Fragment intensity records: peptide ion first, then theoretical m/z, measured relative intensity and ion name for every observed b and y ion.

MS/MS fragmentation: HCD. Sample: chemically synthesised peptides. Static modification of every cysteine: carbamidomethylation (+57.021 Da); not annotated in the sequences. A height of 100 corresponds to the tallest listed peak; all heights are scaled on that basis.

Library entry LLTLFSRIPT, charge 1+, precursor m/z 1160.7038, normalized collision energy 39
-----
217.1183, 27 [y2]
227.1754, 64 [b2]
328.2231, 100 [b3]
441.3072, 15 [b4]
486.3035, 5 [y4]
573.3355, 5 [y5]
588.3755, 5 [b5]
675.4076, 2 [b6]
720.4039, 3 [y6]
831.5087, 69 [b7]
833.4880, 4 [y7]
934.5356, 2 [y8]
944.5928, 6 [b8]
1041.6455, 4 [b9]
-----

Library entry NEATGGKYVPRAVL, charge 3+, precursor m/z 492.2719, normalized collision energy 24
-----
132.1019, 22 [y1]
244.0928, 23 [b2]
278.1843, 6 [y5^2]
315.1299, 5 [b3]
411.1931, 2 [b8^2]
416.1776, 2 [b4]
501.8084, 2 [y9^2]
530.3191, 12 [y10^2]
555.3613, 60 [y5]
580.8430, 32 [y11^2]
616.3615, 100 [y12^2]
654.4297, 3 [y6]
680.8828, 15 [y13^2]
817.4930, 6 [y7]
821.3788, 6 [b8]
-----

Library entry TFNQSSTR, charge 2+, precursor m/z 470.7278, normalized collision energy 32
-----
175.1190, 7 [y1]
249.1234, 8 [b2]
450.2307, 13 [y4]
578.2892, 12 [y5]
692.3322, 100 [y6]
-----